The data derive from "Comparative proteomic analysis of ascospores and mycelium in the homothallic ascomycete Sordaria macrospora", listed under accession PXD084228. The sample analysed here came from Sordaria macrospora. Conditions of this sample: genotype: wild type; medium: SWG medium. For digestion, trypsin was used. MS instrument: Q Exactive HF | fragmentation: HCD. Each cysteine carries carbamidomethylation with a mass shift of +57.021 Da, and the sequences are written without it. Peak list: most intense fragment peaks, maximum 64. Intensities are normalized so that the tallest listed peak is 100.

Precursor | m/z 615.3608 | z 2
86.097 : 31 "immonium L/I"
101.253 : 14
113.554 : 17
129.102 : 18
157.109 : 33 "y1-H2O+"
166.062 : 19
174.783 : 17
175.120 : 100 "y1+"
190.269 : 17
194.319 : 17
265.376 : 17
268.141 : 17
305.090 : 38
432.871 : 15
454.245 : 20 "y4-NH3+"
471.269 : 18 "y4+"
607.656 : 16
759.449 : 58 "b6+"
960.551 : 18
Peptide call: RLFLTQPAQR - 0.60